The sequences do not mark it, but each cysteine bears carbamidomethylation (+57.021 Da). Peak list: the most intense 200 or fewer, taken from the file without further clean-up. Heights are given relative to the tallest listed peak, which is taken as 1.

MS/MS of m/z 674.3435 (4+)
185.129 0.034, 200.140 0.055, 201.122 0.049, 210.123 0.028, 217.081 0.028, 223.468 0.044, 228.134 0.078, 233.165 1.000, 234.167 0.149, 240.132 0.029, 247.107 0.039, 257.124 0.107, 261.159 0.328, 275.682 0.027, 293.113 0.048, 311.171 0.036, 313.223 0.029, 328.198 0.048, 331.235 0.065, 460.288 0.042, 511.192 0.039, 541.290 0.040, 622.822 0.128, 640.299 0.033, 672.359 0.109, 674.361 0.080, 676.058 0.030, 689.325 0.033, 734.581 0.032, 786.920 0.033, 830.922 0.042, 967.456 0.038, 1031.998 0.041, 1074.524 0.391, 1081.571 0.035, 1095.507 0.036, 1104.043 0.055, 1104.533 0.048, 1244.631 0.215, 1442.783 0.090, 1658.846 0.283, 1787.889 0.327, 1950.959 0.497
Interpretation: FLAGVGAQYESEVVYHNLRDDLAK
Confidence in the match: 90%
Modified residues: none | Calculated monoisotopic mass: 2693.3449 Da | Mass error: -0.0 ppm | Share of listed intensity explained: 78% | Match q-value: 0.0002 | Protein: FeS cluster assembly protein SufB (sufB, A0A060HPK8) | Organism: Nitrososphaera viennensis | Observed mass: 2693.345 Da | Residues the ladder does not order: F1-L2, A3-V5, G6-Q8, S11-E12, H16-D21, L22-K24
Explained peaks: a2 = 233.165 | y16 = 1950.959 | b2 = 261.159 | y15 = 1787.889 | y14 = 1658.846 | y10 = 1244.631 | a2 isotope = 234.167 | y10++ = 622.822 | y11++ = 672.359 | GAQ internal = 257.124 | y12 = 1442.783 | NL internal = 228.134 | y3 = 331.235 | y19++ = 1104.043 | y2-H2O = 200.140 | y2-NH3 = 201.122 | YE internal = 293.113 | y9++ = 541.290 | y16-NH3++ = 967.456 | y19-NH3++ = 1095.507 | y9 = 1081.571 | LA internal = 185.129 | y3-H2O = 313.223 | ES internal = 217.081

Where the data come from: Sample from Nitrososphaera viennensis EN76. Experimental condition: strain: EN76; material: cells; treatment: copper limitation (TETA chelator); time: 13 days; extract: TRIzol protein extract. Digestion was done with trypsin. MS/MS acquired on Q Exactive Plus. Where isotope peaks gave a fragment's charge, it was converted to its singly charged m/z.